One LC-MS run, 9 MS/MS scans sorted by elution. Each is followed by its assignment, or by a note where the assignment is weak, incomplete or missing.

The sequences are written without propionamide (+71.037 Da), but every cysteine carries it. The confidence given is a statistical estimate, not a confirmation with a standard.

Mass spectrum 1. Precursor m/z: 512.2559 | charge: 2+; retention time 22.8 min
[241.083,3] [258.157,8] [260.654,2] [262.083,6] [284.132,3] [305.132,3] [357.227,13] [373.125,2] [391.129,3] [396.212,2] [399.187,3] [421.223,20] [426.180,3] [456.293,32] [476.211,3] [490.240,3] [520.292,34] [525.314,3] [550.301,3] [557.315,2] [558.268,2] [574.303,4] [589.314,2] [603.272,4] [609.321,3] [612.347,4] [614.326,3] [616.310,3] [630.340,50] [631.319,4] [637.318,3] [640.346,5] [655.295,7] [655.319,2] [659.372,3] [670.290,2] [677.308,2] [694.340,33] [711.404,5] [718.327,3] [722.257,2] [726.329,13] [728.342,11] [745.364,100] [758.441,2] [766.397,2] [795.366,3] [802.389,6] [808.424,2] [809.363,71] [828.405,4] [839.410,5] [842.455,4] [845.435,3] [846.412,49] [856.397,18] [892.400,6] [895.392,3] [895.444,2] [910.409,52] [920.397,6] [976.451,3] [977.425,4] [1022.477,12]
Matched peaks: y3 +VM[+15.9949]R at 421.223; y4 +V at 520.292; y4^2 at 260.654; y5 +C at 694.340; y6 +D at 809.363; y7 +T at 910.409; b5 at 603.272; y2-CH4SO at 258.157; y2-NH3 at 305.132; y3-CH4SO at 357.227; y4-CH4SO at 456.293; y5-CH4SO at 630.340; y5-NH3 at 677.308; y6-CH4SO at 745.364; y7-CH4SO at 846.412; y7-H2O at 892.400; internal TDC at 391.129
Proposed sequence: LTDCVVM[+15.9949]R
Chance of being right: 99%
Calculated mass: 1022.4889 Da
Mass error: +8.2 ppm
Share of listed intensity explained: 71%
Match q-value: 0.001

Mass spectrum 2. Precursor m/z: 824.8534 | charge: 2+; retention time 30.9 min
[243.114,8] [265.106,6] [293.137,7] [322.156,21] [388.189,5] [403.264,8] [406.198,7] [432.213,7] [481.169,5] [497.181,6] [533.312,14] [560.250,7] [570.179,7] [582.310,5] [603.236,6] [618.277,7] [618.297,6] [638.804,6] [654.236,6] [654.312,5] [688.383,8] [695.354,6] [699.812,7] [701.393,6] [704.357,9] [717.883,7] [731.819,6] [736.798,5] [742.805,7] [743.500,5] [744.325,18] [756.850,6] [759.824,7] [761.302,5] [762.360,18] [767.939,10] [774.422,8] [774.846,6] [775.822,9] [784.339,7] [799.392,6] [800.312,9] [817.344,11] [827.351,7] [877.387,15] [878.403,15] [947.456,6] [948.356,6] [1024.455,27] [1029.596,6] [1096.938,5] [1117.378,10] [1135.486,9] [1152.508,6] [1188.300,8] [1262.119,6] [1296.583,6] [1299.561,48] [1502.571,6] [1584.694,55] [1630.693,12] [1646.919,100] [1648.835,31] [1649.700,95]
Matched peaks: y3 +KQK at 403.264; y6 +DDE at 762.360; y7 +D at 877.387; y8 +F at 1024.455; y9 +Q at 1152.508; y10 +M[+15.9949] at 1299.561; y11^2 +Y at 731.819; b3 +WYM[+15.9949] at 497.181; b8 at 1117.378; b11 +EKQ at 1502.571; y9-NH3 at 1135.486; y11-CH4SO^2 at 699.812; a2 at 322.156
Proposed sequence: WYM[+15.9949]QFDDDEKQK
Chance of being right: 99%
Calculated mass: 1647.6875 Da
Mass error: +2.9 ppm
Share of listed intensity explained: 23%
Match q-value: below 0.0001

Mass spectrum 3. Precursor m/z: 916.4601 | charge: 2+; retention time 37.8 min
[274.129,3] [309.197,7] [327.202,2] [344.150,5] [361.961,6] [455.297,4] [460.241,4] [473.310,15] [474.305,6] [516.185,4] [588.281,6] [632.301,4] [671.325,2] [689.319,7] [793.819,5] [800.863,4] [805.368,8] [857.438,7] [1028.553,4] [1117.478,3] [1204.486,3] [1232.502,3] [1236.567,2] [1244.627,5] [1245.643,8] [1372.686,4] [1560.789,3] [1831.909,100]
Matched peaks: y4 at 473.310; y9 at 1028.553; y11 +TD at 1244.627; y12 +Q at 1372.686; b5 at 588.281; b6 +T at 689.319; b10 at 1117.478; y4-H2O at 455.297; b6-H2O at 671.325; prec at 1831.909; internal PTK at 327.202
Proposed sequence: CVSVQTDPTDEIPTKK
Chance of being right: 90%
Calculated mass: 1830.9033 Da
Mass error: +1.3 ppm
Share of listed intensity explained: 66%
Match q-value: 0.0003

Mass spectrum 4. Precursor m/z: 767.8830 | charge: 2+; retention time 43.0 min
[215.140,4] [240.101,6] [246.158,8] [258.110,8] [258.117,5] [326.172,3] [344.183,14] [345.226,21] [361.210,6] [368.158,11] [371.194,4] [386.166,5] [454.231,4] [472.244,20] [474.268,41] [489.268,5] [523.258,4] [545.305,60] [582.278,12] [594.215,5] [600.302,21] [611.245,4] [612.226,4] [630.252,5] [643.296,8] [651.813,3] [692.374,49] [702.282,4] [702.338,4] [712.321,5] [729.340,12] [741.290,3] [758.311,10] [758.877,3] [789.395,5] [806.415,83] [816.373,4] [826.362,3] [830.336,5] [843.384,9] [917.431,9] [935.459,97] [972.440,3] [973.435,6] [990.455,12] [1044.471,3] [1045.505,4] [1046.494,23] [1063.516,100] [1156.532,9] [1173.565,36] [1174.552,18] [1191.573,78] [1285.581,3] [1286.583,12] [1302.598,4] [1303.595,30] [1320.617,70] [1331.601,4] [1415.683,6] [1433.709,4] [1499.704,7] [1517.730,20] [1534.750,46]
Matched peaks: y2 +AR at 246.158; y3 +V at 345.226; y4 +E at 474.268; y5 +A at 545.305; y6 +F at 692.374; y7 +N at 806.415; y8 +E at 935.459; y9 +Q at 1063.516; y10 +Q at 1191.573; y11 +E at 1320.617; y12 +L at 1433.709; b2 +TL at 215.140; b3 +E at 344.183; b4 +Q at 472.244; b5 +Q at 600.302; b6 +E at 729.340; b7 +N at 843.384; b8 +F at 990.455; y7-NH3 at 789.395; y9-H2O at 1045.505; y9-NH3 at 1046.494; y9-H2O^2 at 523.258; y10-H2O at 1173.565; y10-NH3 at 1174.552; y11-H2O at 1302.598; y11-NH3 at 1303.595; y11-H2O^2 at 651.813; y12-H2O at 1415.683; b3-H2O at 326.172; b4-H2O at 454.231; b6-NH3 at 712.321; b7-NH3 at 826.362; b8-H2O at 972.440; b8-NH3 at 973.435; b9-NH3 at 1044.471; prec-H2O^2 at 758.877; prec at 1534.750; internal EQ at 258.110; internal EQQ-H2O at 368.158; internal LEQ at 371.194; internal EQQ at 386.166
Proposed sequence: TLEQQENFAEVAR
Chance of being right: 99%
Calculated mass: 1533.7423 Da
Mass error: +5.9 ppm
Share of listed intensity explained: 86%
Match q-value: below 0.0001

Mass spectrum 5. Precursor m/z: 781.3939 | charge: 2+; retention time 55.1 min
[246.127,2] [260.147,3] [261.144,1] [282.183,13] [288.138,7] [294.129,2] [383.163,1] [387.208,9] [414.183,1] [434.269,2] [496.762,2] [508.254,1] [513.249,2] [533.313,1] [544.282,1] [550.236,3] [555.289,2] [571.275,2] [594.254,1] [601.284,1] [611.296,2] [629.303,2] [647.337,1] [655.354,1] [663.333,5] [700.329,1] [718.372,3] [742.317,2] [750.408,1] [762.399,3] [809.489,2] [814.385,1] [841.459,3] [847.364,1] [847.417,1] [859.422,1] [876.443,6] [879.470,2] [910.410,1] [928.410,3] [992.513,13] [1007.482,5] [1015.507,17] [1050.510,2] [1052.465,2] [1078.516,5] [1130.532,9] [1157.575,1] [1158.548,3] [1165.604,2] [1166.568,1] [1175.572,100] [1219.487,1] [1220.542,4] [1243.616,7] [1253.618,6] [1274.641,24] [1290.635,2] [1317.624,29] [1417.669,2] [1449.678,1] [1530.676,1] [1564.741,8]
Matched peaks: y6 at 663.333; y7 +V at 762.399; y8 +N at 876.443; y9 +M at 1007.482; y10 +A at 1078.516; y11 +P at 1175.572; y12 +V at 1274.641; b2 +LC at 288.138; b3 +V at 387.208; y8-NH3 at 859.422; y11-NH3 at 1158.548; internal PAMN at 414.183; internal PAMNV at 513.249
Proposed sequence: LCVPAMNVNDSVTK
Chance of being right: 99%
Calculated mass: 1560.7640 Da
Mass error: +5.9 ppm
Share of listed intensity explained: 50%
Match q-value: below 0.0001

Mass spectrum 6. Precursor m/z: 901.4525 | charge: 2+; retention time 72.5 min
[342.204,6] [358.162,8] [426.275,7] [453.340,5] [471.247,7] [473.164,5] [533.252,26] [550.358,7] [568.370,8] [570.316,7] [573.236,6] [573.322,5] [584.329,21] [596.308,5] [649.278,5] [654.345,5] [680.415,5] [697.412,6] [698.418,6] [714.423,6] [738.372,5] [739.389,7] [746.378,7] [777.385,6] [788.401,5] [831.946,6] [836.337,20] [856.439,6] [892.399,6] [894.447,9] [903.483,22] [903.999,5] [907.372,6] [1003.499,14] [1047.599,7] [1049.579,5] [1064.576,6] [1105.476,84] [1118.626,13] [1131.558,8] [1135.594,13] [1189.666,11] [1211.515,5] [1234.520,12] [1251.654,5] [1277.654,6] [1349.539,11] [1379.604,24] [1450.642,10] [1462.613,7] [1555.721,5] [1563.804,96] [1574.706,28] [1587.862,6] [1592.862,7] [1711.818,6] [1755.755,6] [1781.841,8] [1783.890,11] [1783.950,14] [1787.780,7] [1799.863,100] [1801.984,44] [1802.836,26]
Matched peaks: y4 at 533.252; y7 +GMD at 836.337; y8 +A at 907.372; y10 +PT at 1105.476; y11 +E at 1234.520; y12 +D at 1349.539; y13 +L at 1462.613; b4 at 453.340; b5 +D at 568.370; b6 +E at 697.412; b5-H2O at 550.358; internal LLD at 342.204; internal LDE at 358.162; internal LLDE at 471.247; internal PTAGMD at 573.236
Proposed sequence: ILLLDEPTAGMDPCSR
Chance of being right: 90%
Calculated mass: 1800.8750 Da
Mass error: +8.6 ppm
Share of listed intensity explained: 25%
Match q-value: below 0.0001

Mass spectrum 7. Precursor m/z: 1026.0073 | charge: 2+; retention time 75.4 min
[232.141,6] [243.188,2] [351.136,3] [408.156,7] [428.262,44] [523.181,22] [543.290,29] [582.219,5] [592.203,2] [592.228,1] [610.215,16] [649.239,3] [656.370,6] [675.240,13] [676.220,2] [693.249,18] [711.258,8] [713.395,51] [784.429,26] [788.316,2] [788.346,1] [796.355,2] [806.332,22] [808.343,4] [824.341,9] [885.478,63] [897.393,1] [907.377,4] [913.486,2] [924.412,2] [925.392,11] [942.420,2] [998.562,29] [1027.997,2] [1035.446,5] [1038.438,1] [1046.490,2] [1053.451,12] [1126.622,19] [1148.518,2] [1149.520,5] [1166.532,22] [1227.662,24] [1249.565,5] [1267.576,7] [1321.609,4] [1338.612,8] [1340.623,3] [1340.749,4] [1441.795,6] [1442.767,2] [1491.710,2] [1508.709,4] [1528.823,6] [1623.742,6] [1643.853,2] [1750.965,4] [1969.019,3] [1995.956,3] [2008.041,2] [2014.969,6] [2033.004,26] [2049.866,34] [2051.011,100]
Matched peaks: y9 at 1053.451; y10 +L at 1166.532; y11 +T at 1267.576; b8 at 784.429; b9 +T at 885.478; b10 +L at 998.562; y9-H2O at 1035.446; y10-H2O at 1148.518; y10-NH3 at 1149.520; y11-H2O at 1249.565; prec at 2051.011
Proposed sequence: GMIPLKGSTLTSPCQDFGK
Chance of being right: 35%
Alternative assignments: GAFWYRNCHRVNLMGR, 25%
The evidence is split between these peptides.

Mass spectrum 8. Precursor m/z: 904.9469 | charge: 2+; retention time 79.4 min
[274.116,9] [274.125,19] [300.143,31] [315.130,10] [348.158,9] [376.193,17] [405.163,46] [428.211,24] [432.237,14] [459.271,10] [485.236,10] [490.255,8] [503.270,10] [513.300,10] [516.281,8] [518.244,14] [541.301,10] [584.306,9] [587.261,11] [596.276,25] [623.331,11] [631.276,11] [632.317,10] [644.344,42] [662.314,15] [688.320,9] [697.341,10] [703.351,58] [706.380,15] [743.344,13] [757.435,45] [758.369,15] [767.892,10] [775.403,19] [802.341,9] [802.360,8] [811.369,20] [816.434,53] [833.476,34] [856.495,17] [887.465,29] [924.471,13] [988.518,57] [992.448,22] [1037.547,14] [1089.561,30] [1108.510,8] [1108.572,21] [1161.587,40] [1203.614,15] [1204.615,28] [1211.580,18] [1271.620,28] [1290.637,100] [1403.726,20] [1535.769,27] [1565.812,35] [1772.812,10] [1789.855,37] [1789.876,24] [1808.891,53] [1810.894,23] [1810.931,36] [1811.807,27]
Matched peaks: y4 at 459.271; y7 +GGA at 644.344; y8 +I at 757.435; y9 +V at 856.495; y11 +CM at 1161.587; b6-NH3 at 631.276
Proposed sequence: FDTGNLCMVIGGANLGR
Chance of being right: 90%
Calculated mass: 1807.8709 Da
Mass error: +4.6 ppm
Share of listed intensity explained: 11%
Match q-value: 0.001

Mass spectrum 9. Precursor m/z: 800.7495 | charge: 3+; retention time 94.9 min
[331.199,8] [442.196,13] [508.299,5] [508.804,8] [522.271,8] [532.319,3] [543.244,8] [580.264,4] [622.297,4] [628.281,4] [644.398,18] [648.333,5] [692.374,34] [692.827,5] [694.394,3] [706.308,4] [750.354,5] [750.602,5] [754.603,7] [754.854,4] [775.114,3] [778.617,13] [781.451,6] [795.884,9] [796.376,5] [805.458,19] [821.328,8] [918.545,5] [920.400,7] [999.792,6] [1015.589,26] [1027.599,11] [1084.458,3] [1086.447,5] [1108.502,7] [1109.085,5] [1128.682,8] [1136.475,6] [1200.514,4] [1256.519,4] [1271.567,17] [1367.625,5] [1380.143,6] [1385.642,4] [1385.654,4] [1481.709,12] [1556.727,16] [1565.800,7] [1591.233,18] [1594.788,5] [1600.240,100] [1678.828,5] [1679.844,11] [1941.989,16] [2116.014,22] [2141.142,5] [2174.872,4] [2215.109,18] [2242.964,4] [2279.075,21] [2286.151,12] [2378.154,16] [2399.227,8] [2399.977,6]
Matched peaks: y4 at 522.271; y6 +GL at 692.374; y7 +L at 805.458; y8 +I at 918.545; y9 +P at 1015.589; y9^2 at 508.299; y10 +L at 1128.682; y19 at 2215.109; y20 +A at 2286.151; b10 at 1108.502; b11 +Y at 1271.567; b12^2 +L at 692.827; b13 +P at 1481.709; b14 +I at 1594.788; b12-NH3 at 1367.625; prec at 2399.227; y9^2+i at 508.804
Proposed sequence: IANDNSLNHEYLPILGLAEFR selected as M+1
Chance of being right: 90%
Calculated mass: 2398.2281 Da
Share of listed intensity explained: 31%
Probable second peptide in the scan: SPQETYDVYCYVDHLDGDVFHLTVPSK (4+, m/z 800.37): y3 at 331.199; b4 at 442.196; b5 at 543.244; y6 at 644.398; b6 at 706.308; b7 at 821.328; b8 at 920.400; y9 at 1027.599; y15 at 1679.844; y18 at 2116.014; y19 at 2279.075; y20 at 2378.154

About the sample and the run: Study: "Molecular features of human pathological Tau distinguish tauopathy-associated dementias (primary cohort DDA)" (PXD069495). Sample source (organism): Homo sapiens. Experimental condition: material: cerebral cortex; clinical group: chronic traumatic encephalopathy; extract: sarkosyl-insoluble fraction. Peptides were produced with trypsin as the protease. Acquired on timsTOF Pro.